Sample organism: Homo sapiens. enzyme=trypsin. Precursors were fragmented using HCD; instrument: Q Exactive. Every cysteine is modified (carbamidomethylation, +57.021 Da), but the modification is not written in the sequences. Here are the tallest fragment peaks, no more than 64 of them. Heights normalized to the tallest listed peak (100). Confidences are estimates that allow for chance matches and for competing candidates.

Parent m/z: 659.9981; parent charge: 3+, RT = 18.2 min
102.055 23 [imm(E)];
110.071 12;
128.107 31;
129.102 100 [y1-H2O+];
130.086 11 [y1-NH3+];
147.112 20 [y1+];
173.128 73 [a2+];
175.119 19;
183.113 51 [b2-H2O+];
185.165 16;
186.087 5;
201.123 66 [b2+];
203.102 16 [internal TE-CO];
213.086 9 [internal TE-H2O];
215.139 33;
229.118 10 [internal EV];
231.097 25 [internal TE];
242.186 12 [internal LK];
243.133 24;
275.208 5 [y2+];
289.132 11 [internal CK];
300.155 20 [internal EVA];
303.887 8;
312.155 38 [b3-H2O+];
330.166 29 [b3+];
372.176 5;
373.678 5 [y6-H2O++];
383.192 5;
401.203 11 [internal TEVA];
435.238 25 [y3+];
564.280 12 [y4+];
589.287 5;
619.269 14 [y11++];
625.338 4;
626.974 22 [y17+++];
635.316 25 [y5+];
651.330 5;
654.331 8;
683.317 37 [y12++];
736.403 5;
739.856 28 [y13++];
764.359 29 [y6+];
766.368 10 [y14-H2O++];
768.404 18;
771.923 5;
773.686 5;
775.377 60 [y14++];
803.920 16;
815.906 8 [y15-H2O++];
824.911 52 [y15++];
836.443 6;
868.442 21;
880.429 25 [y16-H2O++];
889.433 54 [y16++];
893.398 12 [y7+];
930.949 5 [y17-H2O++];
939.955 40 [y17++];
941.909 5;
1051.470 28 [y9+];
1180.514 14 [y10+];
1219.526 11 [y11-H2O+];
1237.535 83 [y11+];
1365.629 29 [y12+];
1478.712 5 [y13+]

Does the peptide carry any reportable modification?
Negative.

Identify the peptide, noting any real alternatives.
VTEVALKGEGTEEAECKK (high)